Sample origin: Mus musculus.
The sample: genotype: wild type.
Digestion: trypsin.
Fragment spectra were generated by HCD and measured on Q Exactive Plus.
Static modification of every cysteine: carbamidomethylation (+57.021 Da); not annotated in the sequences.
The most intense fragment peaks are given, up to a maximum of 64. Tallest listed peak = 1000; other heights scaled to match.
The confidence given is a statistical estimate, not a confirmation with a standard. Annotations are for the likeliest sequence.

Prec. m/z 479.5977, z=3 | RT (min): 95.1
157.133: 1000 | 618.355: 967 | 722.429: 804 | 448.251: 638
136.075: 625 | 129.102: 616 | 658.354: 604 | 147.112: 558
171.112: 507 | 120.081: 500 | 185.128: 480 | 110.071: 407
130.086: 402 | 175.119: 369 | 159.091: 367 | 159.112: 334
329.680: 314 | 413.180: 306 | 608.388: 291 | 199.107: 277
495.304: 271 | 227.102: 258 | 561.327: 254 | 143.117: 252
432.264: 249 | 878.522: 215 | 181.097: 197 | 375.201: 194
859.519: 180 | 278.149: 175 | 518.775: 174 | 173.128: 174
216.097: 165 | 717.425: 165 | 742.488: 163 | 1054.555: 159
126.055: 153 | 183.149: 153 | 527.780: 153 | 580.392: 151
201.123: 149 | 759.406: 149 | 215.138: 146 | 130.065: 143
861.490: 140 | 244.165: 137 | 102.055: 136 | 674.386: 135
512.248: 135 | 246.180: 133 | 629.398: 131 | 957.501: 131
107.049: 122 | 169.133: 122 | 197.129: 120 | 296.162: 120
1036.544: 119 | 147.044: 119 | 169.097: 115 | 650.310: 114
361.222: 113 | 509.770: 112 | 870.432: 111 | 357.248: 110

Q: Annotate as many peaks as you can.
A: 147.112 [y_1+ +K] | 246.180 [y_2+ +V] | 432.264 [y_3+ +W] | 658.354 [y_5+ +PE] | 329.680 [y_5++] | 759.406 [y_6+ +T] | 957.501 [y_8+ +PT] | 1054.555 [y_9+ +P] | 527.780 [y_9++] | 185.128 [b_2+ +AL] | 129.102 [y_1-H2O+] | 130.086 [y_1-NH3+] | 1036.544 [y_9-H2O+] | 518.775 [y_9-H2O++] | 157.133 [a_2+] | 278.149 [internal-TPP-H2O] | 296.162 [internal-TPP] | 413.180 [internal-PEW] | 512.248 [internal-PEWV] | 102.055 [imm. E] | 159.091 [imm. W]

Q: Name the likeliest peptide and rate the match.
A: ALTPPPTTPEWVK
Estimated probability: 99%
Competing matches: none close

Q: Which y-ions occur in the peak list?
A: y1, y2, y3, y5, y6, y8 and y9.

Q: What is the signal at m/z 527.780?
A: For m/z 527.780, the assignment is y_9++: the last 9 residues (PPTTPEWVK), charge 2+.